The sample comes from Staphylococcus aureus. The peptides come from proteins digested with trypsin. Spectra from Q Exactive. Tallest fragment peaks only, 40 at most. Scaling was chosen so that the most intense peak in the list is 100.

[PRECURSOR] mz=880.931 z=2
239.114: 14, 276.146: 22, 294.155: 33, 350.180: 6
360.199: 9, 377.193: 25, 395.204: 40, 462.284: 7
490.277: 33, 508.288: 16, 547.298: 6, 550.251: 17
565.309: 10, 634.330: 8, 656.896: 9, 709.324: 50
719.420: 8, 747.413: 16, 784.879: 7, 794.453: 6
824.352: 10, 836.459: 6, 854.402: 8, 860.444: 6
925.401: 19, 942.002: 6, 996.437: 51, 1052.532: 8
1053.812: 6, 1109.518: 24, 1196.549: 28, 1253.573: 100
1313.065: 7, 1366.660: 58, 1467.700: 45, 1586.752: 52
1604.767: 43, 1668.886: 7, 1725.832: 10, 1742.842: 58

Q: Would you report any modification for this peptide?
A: Modifications to report: none.

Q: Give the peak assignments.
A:
y3 360.199
y6 709.324
y7 824.352
y8 925.401
y9 996.437
y10 1109.518
y11 1196.549
y12 1253.573
y13 1366.660
y14 1467.700
y15 1604.767
b3 294.155
b4 395.204
b5 508.288
b6 565.309
b9 836.459
b11 1052.532
b16 1586.752
b3-H2O 276.146
b4-H2O 377.193
b5-H2O 490.277
b6-H2O 547.298
b7-H2O 634.330
b8-H2O 747.413
b16-H2O 2+ 784.879
internal-HT 239.114

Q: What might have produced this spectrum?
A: GVHTLGSLATDGYENAR
Probability: 99%
Other candidates: none

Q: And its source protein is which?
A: Probable cysteine desulfurase (csd, P63518), residues 60 to 76.

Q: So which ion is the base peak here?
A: The peak at m/z 1253.573 is y12: the last 12 residues (GSLATDGYENAR), charge 1+.